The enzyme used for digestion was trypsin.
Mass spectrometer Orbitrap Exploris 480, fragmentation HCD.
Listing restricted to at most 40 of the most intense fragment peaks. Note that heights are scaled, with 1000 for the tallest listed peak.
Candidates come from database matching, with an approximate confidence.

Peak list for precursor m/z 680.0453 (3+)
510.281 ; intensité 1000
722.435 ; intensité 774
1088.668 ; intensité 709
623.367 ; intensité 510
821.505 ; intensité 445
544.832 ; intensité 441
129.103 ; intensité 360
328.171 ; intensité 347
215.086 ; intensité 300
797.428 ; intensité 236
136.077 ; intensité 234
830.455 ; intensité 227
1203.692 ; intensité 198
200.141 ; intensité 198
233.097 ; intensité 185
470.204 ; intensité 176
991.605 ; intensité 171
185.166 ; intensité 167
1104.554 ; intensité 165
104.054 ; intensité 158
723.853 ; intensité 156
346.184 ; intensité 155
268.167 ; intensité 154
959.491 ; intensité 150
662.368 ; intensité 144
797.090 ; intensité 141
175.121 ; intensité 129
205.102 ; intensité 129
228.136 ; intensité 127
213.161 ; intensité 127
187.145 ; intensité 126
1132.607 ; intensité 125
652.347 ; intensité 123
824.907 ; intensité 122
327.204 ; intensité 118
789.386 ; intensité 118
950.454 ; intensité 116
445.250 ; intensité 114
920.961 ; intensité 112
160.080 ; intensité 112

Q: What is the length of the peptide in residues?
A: Number of residues: 18.

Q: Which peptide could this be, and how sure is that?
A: MTLVNLYDPGLVVLPTHR, probability 99%

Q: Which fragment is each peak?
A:
mz,ion
175.121,y1 +R
510.281,y4 +PTH
623.367,y5 +L
722.435,y6 +V
821.505,y7 +V
991.605,y9 +GL
1088.668,y10 +P
544.832,y10^2
1203.692,y11 +D
233.097,b2 +MT
346.184,b3 +L
445.250,b4 +V
950.454,b8
1104.554,b10 +PG
215.086,b2-H2O
328.171,b3-H2O
205.102,a2
185.166,LV-CO internal
200.141,NL-CO internal
213.161,LV internal
228.136,NL internal
268.167,PGL internal
327.204,LVN internal
104.054,imm M
136.077,imm Y

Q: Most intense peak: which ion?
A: m/z 510.281 represents y4, namely the last 4 residues (PTHR), charge 1+.

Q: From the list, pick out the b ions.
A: b2, b3, b4, b8 and b10.